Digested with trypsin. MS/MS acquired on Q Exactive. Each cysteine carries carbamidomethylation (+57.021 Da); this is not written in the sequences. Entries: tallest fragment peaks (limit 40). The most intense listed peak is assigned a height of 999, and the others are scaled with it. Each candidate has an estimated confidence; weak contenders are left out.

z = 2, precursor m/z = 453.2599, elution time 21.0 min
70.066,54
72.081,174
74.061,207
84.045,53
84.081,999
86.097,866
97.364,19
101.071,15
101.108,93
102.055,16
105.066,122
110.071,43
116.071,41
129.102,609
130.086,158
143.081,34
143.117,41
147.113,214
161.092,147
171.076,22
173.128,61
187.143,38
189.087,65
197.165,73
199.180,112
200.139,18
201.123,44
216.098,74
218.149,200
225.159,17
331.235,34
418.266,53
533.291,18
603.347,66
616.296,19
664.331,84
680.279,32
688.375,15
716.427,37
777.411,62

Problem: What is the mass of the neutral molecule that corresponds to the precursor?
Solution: 904.505 Da; that is (m/z − 1.00728) times 2.

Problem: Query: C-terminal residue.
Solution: It is lysine (K).

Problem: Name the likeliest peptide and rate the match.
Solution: KLMDSIAK 98%

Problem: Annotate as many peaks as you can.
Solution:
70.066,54 [?]
72.081,174 [?]
74.061,207 [?]
84.045,53 [?]
84.081,999 [imm K-NH3]
86.097,866 [imm L/I]
97.364,19 [?]
101.071,15 [?]
101.108,93 [a1+]
102.055,16 [?]
105.066,122 [?]
110.071,43 [?]
116.071,41 [?]
129.102,609 [y1-H2O+]
130.086,158 [y1-NH3+]
143.081,34 [?]
143.117,41 [?]
147.113,214 [y1+]
161.092,147 [?]
171.076,22 [?]
173.128,61 [?]
187.143,38 [?]
189.087,65 [?]
197.165,73 [?]
199.180,112 [?]
200.139,18 [y2-H2O+]
201.123,44 [y2-NH3+]
216.098,74 [?]
218.149,200 [y2+]
225.159,17 [b2-NH3+]
331.235,34 [y3+]
418.266,53 [y4+]
533.291,18 [y5+]
603.347,66 [?]
616.296,19 [?]
664.331,84 [y6+]
680.279,32 [?]
688.375,15 [b6+]
716.427,37 [?]
777.411,62 [y7+]

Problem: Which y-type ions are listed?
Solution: y1, y2, y3, y4, y5, y6 and y7.

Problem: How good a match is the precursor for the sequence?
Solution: Referenced to the computed m/z of 453.2599, the error is +0.1 ppm.

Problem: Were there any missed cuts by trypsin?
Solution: Yes; the enzyme missed 1, after K1.

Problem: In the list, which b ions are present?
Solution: b6.